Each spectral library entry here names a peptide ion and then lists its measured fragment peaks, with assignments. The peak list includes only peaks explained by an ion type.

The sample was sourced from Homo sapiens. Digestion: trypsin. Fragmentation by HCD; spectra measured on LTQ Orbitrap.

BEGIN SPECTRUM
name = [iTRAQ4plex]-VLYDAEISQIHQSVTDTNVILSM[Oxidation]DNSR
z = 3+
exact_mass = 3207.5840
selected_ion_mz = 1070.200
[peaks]
635.353:100 (b_4)
110.071:71 (imm. H)
376.194:71 (y_3)
835.433:37 (b_6)
175.119:34 (y_1)
661.291:34 (y_6-CH4SO)
706.392:31 (b_5)
707.385:28 (b_11++)
774.376:23 (y_7-CH4SO)
725.289:22 (y_6)
145.108:21 (intact tag)
136.075:20 (imm. Y)
492.332:19 (a_3)
357.264:17 (b_2)
491.220:16 (y_4)
244.179:15 (b_1)
771.412:14 (b_12++)
520.326:14 (b_3)
466.242:12 (int(SQIH))
838.370:12 (y_7)
158.092:12 (y_1-NH3)
159.076:12 (int(DA-CO))
266.125:10 (int(HQ))
805.923:10 (b_13-H2O++)
187.071:10 (int(DA))
251.151:10 (int(IH))
359.166:9 (y_3-NH3)
574.257:9 (y_5-CH4SO)
948.521:9 (b_7)
END SPECTRUM
Confidence: 0.99

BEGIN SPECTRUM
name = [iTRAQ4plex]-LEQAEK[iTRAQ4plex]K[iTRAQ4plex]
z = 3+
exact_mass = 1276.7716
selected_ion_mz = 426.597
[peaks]
291.216:100 (y_1)
145.108:43 (intact tag)
437.767:32 (y_5-NH3++)
501.797:21 (y_6-H2O++)
282.210:21 (y_2++)
510.802:16 (y_6++)
437.275:16 (y_5-H2O++)
563.414:15 (y_2)
337.727:9 (y_3-H2O++)
382.250:9 (y_4++)
515.297:8 (b_3)
346.732:7 (y_3++)
763.496:7 (y_4)
END SPECTRUM
Confidence: 0.98

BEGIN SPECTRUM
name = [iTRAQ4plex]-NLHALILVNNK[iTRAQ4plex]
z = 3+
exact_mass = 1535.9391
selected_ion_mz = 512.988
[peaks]
519.301:100 (y_3)
255.152:67 (b_3++)
580.333:63 (b_4)
509.296:60 (b_3)
618.370:59 (y_4)
693.418:50 (b_5)
405.259:45 (y_2)
291.215:44 (y_1)
290.670:43 (b_4++)
372.237:40 (b_2)
502.275:39 (y_3-NH3)
259.153:34 (b_1)
481.301:34 (a_3)
731.454:29 (y_5)
145.109:26 (intact tag)
388.232:26 (y_2-NH3)
601.343:12 (y_4-NH3)
347.212:12 (b_5++)
806.502:10 (b_6)
344.242:8 (a_2)
552.338:7 (a_4)
714.427:7 (y_5-NH3)
387.248:5 (y_2-H2O)
665.424:5 (a_5)
231.157:5 (a_1)
844.537:4 (y_6)
322.188:2 (int(LHA))
403.755:2 (b_6++)
491.287:2 (b_3-H2O)
501.289:2 (y_3-H2O)
274.189:2 (y_1-NH3)
END SPECTRUM
Confidence: 0.99

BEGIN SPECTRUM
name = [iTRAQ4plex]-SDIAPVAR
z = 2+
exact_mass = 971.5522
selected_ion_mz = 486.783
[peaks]
347.168:100 (b_2)
626.399:85 (y_6)
513.315:59 (y_5)
442.278:55 (y_4)
531.289:44 (b_4)
460.252:38 (b_3)
741.426:35 (y_7)
145.108:33 (intact tag)
175.119:20 (y_1)
425.251:17 (y_4-NH3)
232.141:16 (b_1)
477.777:13 (precursor-H2O++)
158.092:12 (y_1-NH3)
169.133:9 (int(PV-CO))
727.410:9 (b_6)
432.257:9 (a_3)
204.146:8 (a_1)
268.166:5 (int(APV))
197.129:5 (int(PV))
329.158:5 (b_2-H2O)
END SPECTRUM
Confidence: 0.99

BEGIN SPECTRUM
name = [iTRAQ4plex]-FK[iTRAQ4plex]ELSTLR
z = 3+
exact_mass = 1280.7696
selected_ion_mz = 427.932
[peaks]
347.213:100 (b_3++)
476.283:83 (y_4)
495.806:76 (y_7++)
145.108:71 (intact tag)
120.081:46 (imm. F)
589.367:45 (y_5)
175.119:38 (y_1)
403.756:37 (b_4++)
438.262:37 (b_5-H2O++)
158.092:27 (y_1-NH3)
718.409:24 (y_6)
488.789:20 (b_6-H2O++)
422.261:18 (precursor-H2O+++ isotope)
282.691:18 (b_2++)
421.927:17 (precursor-H2O+++)
389.250:16 (y_3)
288.203:14 (y_2)
447.268:14 (b_5++)
292.178:11 (b_1)
END SPECTRUM
Confidence: 0.99

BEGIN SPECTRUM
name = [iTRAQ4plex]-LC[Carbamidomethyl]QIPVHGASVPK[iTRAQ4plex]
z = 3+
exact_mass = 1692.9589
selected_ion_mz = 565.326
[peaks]
388.267:100 (y_2)
659.366:36 (b_4)
291.215:33 (y_1)
546.282:23 (b_3)
110.071:23 (imm. H)
702.427:18 (y_6)
420.246:17 (y_7++)
145.108:14 (intact tag)
855.486:10 (b_6)
370.257:10 (y_2-H2O)
167.092:9 (int(HG-CO))
645.404:7 (y_5)
195.087:6 (int(HG))
487.334:5 (y_3)
525.285:4 (b_8++)
574.369:4 (y_4)
496.776:4 (b_7++)
595.317:3 (b_10-H2O++)
418.224:3 (b_2)
258.193:3 (b_1)
518.286:3 (a_3)
560.807:3 (b_9++)
411.241:2 (y_7-H2O++)
402.179:2 (int(C[Carbamidomethyl]QI))
129.065:2 (int(GA))
644.852:2 (b_11-H2O++)
END SPECTRUM
Confidence: 0.99